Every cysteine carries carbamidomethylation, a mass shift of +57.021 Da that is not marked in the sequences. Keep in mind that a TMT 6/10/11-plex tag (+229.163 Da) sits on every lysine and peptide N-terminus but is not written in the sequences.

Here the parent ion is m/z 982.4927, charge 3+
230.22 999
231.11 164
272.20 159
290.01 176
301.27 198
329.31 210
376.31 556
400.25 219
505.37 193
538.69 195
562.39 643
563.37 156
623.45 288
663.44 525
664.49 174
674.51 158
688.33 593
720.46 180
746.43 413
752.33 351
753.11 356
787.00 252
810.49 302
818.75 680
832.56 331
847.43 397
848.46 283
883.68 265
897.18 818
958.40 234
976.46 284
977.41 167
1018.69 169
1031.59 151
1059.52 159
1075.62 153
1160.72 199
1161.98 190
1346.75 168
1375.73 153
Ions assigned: 376.31 is y1, 505.37 is y2, 562.39 is y3, 663.44 is y4, 810.49 is y5, 329.31 is b1, 1075.62 is b7, 538.69 is b7^2+, 623.45 is b9^2+, 688.33 is b10^2+, 752.33 is b11^2+, 832.56 is b12^2+, 897.18 is b13^2+, 1059.52 is b16-18^2+, 301.27 is a1, 1160.72 is a8, 976.46 is p-18^3+, 563.37 is y3 13C, 664.49 is y4 13C
First choice: VVRNEFTLGEECELETM[Oxidation]TGEK (confident, 99%)
Precursor error: -0.0 ppm; Intensity explained: 52%; From protein: Fatty acid-binding protein, liver (Fabp1, P12710); Organism: Mus musculus; Measured neutral mass: 2944.456 Da

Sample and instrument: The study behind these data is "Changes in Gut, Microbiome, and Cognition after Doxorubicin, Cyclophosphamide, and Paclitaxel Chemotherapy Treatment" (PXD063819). Sample from Mus musculus. Mice were treated with chemotherapy (doxorubicin, cyclophosphamide and paclitaxel) to relate intestinal inflammation, gut microbiome changes and cognitive changes. Proteins were quantified in one TMT multiplex combining treated and control samples, split into basic-pH super-fractions. Enzyme: trypsin. Instrument: Orbitrap Eclipse. Fragment tolerance: 0.5 m/z.